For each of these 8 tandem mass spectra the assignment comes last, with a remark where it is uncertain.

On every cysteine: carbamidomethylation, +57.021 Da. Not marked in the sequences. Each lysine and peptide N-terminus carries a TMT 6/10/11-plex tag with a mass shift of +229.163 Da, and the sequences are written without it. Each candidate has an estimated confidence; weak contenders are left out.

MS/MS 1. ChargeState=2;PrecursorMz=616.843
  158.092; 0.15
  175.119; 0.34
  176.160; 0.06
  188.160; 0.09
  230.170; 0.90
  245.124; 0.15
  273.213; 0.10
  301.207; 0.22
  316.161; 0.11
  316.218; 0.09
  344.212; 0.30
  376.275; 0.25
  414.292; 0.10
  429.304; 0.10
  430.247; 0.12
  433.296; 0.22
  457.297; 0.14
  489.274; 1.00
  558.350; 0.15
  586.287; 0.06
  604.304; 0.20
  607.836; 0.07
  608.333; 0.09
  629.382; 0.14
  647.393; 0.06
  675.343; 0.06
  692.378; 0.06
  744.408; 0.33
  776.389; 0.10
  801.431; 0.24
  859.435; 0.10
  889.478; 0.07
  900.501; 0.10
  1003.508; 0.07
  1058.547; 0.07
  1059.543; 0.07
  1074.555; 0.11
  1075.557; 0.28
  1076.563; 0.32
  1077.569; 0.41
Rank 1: ATSDNLQVR
Est. probability: 0.55
Close rivals: none
Peak identities:
- y1-17, 158.09
- y1, 175.12
- whole tag, 230.17
- a1, 273.21
- b1, 301.21
- b4, 604.30
- precursor-18^2+, 607.84
- precursor-17^2+, 608.33
- y5, 629.38
- y6, 744.41
- b8, 1058.55
- b8 M+1, 1059.54

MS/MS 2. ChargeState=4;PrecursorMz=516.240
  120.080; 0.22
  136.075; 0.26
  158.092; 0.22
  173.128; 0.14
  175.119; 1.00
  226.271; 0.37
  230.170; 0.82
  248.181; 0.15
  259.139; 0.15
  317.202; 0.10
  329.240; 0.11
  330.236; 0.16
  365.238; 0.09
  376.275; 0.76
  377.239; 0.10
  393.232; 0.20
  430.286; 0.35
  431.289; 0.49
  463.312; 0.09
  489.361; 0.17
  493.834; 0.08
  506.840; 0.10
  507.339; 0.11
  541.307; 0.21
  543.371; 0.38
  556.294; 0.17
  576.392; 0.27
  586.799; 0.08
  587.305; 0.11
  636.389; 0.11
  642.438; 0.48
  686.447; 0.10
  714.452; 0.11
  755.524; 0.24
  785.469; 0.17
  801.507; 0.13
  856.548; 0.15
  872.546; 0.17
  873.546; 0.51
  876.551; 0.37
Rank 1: unidentified

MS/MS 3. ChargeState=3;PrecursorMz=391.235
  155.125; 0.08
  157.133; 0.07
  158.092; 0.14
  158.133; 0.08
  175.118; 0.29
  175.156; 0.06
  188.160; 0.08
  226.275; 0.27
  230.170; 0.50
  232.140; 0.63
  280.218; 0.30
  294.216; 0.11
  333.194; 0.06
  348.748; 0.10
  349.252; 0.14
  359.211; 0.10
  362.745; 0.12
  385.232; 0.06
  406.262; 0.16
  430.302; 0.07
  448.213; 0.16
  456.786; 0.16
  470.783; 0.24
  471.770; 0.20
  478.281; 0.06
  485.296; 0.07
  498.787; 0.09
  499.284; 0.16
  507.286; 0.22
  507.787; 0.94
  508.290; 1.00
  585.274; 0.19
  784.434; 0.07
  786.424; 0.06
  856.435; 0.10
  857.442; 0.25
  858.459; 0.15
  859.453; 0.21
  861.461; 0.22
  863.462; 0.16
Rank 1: unidentified

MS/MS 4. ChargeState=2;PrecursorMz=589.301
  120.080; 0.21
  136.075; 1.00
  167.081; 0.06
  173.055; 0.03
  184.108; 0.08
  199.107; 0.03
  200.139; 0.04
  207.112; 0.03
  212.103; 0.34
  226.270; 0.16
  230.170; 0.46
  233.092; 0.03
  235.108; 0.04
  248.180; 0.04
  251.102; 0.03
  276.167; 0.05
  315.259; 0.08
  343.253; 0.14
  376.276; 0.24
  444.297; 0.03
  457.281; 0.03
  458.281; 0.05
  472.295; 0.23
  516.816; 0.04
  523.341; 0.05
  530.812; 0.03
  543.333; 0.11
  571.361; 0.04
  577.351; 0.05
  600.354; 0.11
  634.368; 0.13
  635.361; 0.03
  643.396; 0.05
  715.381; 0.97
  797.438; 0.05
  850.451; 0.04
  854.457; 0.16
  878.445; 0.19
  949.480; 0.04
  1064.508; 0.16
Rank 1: no confident match

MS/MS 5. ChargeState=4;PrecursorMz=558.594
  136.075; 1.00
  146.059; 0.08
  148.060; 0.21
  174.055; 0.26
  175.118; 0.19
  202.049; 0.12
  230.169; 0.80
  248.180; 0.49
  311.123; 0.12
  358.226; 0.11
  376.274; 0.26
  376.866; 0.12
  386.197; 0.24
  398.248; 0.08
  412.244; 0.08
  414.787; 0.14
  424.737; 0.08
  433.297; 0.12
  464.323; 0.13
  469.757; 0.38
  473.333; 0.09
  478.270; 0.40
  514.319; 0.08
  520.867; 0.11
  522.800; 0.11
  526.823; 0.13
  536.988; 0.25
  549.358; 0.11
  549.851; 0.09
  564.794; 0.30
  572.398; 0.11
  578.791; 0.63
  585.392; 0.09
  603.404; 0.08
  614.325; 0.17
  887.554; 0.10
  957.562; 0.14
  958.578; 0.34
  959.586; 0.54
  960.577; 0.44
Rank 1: unidentified

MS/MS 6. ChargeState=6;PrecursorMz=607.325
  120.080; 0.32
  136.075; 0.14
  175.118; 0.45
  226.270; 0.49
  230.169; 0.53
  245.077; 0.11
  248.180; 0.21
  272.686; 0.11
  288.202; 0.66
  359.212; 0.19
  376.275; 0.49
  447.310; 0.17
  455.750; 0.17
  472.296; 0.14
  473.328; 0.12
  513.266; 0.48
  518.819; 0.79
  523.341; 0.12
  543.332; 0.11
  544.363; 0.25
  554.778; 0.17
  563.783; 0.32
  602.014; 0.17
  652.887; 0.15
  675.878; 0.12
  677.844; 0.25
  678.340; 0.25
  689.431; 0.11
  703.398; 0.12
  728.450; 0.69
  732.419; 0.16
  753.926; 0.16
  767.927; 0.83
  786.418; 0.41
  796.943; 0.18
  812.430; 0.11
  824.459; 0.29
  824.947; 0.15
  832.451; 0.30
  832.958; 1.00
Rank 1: RPTPNDDTLDEGVGLVHSNIATEHIPSPAK
Est. probability: 0.90
Close rivals: none
PTMs: only the fixed ones | Chemical formula: C152[13C]8H258N42[15N]2O52 | Intensity explained: 34% | Bonds covered: 9 of 29
Peak identities:
- whole tag, 230.17
- y3^2+, 272.69
- y1, 376.28
- y2, 447.31
- b6^2+, 455.75
- b7^2+, 513.27
- y3, 544.36
- b8-18^2+, 554.78
- b8^2+, 563.78
- b10^2+, 677.84
- b10^2+ M+1, 678.34
- y5, 728.45
- y12^2+, 753.93

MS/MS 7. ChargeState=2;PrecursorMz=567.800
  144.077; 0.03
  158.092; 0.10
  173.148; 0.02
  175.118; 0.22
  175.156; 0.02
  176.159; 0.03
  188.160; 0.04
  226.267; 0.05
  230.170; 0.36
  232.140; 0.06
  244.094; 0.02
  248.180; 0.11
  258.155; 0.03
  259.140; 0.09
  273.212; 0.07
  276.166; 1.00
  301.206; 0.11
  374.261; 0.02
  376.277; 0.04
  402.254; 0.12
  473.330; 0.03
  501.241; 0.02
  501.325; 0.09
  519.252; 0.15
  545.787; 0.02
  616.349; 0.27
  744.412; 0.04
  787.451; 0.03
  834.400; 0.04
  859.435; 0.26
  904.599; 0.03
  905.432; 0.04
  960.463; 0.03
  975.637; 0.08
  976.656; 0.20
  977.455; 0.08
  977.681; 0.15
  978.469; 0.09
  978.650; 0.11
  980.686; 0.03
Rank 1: none found

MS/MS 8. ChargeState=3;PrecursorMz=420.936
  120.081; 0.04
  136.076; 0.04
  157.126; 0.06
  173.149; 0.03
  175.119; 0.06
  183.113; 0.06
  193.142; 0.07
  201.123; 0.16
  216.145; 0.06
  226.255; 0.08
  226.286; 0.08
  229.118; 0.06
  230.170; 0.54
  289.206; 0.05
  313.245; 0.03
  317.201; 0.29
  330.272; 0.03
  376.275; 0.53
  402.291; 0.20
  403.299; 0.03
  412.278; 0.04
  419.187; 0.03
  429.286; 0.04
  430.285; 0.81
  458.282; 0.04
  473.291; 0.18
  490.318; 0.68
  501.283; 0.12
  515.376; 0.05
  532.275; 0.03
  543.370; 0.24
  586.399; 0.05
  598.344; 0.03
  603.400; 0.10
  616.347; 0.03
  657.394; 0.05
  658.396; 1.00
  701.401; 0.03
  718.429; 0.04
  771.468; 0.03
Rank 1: SLIDLNK
Est. probability: 0.85
Close rivals: SLLDLNK (prob. 0.05)
The sequence fits with Ile and with Leu.
PTMs: only the fixed ones | Chemical formula: C51[13C]8H103N11[15N]2O16 | Intensity explained: 81% | Bonds covered: 6 of 6
Peak identities (top candidate):
- int(ID-28), 201.12
- int(ID), 229.12
- whole tag, 230.17
- a1, 289.21
- b1, 317.20
- y1, 376.28
- a2, 402.29
- b2-18, 412.28
- b2, 430.29
- y2-17, 473.29
- y2, 490.32
- a3, 515.38
- b3, 543.37
- y3, 603.40
- b4, 658.40
- y4-17, 701.40
- y4, 718.43

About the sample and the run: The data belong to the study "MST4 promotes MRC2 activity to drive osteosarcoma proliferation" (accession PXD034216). The biological source of the sample is Homo sapiens. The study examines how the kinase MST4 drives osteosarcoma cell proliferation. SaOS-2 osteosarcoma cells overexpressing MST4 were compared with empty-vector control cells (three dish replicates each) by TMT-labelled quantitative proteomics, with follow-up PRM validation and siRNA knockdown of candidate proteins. Conditions of this sample: strain: SaOS-2; material: osteosarcoma cells; tmt mix: MST4 overexpression and empty vector control, three replicates each. Proteins were cut into peptides with trypsin. Instrument: Orbitrap Fusion, HCD.